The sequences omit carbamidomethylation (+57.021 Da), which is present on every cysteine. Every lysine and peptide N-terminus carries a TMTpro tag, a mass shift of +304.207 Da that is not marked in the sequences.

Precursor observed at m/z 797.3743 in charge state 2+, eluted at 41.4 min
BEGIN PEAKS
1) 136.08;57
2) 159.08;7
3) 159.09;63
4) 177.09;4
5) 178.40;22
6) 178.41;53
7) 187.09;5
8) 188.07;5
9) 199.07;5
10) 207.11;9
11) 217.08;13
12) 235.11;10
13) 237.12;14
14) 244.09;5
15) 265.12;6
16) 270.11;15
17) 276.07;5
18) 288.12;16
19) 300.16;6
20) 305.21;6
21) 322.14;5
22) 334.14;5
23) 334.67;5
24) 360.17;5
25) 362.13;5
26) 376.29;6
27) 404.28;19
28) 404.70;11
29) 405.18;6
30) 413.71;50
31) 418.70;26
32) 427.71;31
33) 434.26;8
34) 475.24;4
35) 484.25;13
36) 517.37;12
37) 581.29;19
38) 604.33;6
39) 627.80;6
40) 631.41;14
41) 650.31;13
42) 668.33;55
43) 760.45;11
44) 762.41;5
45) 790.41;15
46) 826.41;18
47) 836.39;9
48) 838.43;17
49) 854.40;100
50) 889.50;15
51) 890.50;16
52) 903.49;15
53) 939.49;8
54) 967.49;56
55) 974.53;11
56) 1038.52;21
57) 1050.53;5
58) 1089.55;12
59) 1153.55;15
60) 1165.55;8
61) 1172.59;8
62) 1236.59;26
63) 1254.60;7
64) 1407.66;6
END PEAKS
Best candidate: EM[Oxidation]SWIADTYAS
Probability: 99%
PTMs: oxidation on M2; Chemical formula: C64[13C]7H105N13[15N]2O24S; Matched intensity: 62%; Backbone bonds with an ion: 9 of 10; Observed mass: 1592.734 Da; Cleavage: one end was not made by the enzyme
Peak labels: 854.40 b4, 159.09 imm. W, 136.08 imm. Y, 967.49 b5, 668.33 b3, 1236.59 b8-H2O, 1038.52 b6, 581.29 b2, 826.41 a4, 288.12 int. ADT, 903.49 b5-CH4SO, 1153.55 b7, 270.11 int. ADT-H2O, 790.41 b4-CH4SO, 237.12 int. TY-CO, 650.31 b3-H2O, 217.08 int. DT, 1089.55 b7-CH4SO, 974.53 b6-CH4SO, 235.11 int. YA, 207.11 int. YA-CO, 836.39 b4-H2O, 434.26 b1, 939.49 a5, 1254.60 b8, 159.08 y2-H2O, 300.16 int. IAD, 265.12 int. TY, 604.33 b3-CH4SO, 305.21 cleaved tag, 322.14 y3-H2O, 199.07 int. DT-H2O, 177.09 y2

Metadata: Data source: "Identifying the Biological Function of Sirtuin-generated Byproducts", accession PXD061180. The specimen is from Homo sapiens. Sample conditions: strain: HCT116; material: cell lysate; extract: soluble fraction after 48-58 °C heat gradient; multiplexed treatments: water control, O-acetyl-ADP-ribose, ADP-ribose, nicotinamide, NAD, AMP (1 mM each). Peptides were generated by digestion with trypsin. Tandem mass spectra were obtained on Orbitrap Fusion Lumos by means of HCD fragmentation.